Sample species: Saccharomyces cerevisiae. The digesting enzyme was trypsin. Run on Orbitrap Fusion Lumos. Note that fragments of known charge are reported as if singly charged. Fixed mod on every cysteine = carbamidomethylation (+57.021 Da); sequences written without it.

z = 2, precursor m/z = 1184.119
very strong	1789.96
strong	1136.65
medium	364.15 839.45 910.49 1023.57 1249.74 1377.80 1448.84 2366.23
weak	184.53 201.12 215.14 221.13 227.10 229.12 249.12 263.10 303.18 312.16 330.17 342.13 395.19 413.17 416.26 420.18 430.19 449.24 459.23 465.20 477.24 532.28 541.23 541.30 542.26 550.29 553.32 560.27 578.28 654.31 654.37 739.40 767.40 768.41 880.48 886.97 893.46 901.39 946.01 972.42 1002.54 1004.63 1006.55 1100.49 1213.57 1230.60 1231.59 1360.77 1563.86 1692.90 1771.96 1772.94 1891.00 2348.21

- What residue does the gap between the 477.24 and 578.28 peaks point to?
  The gap comes to 101.04. The residue that fits is threonine (T), residue mass 101.05.

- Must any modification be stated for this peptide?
  No, nothing to report.

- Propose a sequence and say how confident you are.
  #1 TFDLTPEDAQLLLAANTHLGAR - almost certain, 99%

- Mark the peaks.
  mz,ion
201.12,internal DL-CO
215.14,internal LT
221.13,a2+
227.10,internal PE
229.12,internal DL
249.12,b2+
263.10,internal FD
303.18,y3+
312.16,internal DLT-H2O
330.17,internal DLT
342.13,internal PED
364.15,b3+
413.17,internal PEDA
416.26,y4+
449.24,a4+
459.23,b4-H2O+
477.24,b4+
541.23,internal PEDAQ
550.29,a5+
553.32,y5+
560.27,b5-H2O+
578.28,b5+
654.31,internal PEDAQL
654.37,y6+
768.41,y7+
839.45,y8+
886.97,y17-NH3++
893.46,y9-NH3+
901.39,b8-H2O+
910.49,y9+
946.01,y18++
972.42,b9-H2O+
1002.54,y19++
1006.55,y10-NH3+
1023.57,y10+
1100.49,b10-H2O+
1136.65,y11+
1213.57,b11-H2O+
1231.59,b11+
1249.74,y12+
1360.77,y13-NH3+
1377.80,y13+
1448.84,y14+
1563.86,y15+
1692.90,y16+
1771.96,y17-H2O+
1772.94,y17-NH3+
1789.96,y17+
1891.00,y18+

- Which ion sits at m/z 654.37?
  What appears at m/z 654.37 is y6+, namely the last 6 residues (THLGAR), charge 1+.

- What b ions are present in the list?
  b2, b3, b4, b5 and b11.

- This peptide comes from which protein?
  Small ribosomal subunit protein uS2B (RPS0B, P46654), residues 6 to 27; number of other genes with the same peptide: 1.